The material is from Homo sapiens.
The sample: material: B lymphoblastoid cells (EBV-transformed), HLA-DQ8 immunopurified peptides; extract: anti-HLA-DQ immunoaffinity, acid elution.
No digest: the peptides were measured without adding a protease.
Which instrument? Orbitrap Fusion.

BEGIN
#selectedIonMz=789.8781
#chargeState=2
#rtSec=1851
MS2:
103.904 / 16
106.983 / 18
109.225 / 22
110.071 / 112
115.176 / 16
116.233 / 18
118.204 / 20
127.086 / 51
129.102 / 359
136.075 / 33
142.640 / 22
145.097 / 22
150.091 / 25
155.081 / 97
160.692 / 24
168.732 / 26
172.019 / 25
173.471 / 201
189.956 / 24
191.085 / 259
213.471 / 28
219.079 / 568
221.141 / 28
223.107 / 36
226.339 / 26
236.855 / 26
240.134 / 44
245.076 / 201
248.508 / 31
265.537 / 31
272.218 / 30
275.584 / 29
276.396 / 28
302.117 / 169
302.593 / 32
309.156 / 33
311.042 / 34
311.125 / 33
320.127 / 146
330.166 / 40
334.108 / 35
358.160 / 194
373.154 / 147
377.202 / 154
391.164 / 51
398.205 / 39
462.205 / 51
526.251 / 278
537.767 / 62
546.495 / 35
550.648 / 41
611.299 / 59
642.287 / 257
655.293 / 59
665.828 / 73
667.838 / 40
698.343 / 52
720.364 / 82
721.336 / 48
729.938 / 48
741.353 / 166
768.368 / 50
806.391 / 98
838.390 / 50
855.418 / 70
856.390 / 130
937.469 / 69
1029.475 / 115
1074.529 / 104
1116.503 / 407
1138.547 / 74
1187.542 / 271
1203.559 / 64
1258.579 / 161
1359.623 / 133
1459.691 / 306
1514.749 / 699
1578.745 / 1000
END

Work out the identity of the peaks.
377.202 y3 +KET; 838.390 y7; 937.469 y8 +V; 1074.529 y9 +H; 537.767 y9++; 611.299 y10++ +F; 667.838 y11++ +I; 245.076 b2 +DE; 358.160 b3 +I; 642.287 b5 +FH; 741.353 b6 +V; 856.390 b7 +D; 665.828 b11++; 1459.691 b12 +E; 1138.547 b10-CH4SO; 721.336 b12-H2O++; 330.166 a3; 1578.745 precursor; 334.108 int(DM[+15.9949]A); 110.071 imm H

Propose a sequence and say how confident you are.
DEIFHVDM[+15.9949]AKKET 0.99
Looks chimeric with: M[+15.9949]ATAASSSSLEKSYE (2+), giving 219.079 b2; 311.125 y2; 320.127 b3; 391.164 b4; 462.205 b5; 526.251 y4; 655.293 y5; 1029.475 y9; 1116.503 y10; 1187.542 y11; 1258.579 y12; 1359.623 y13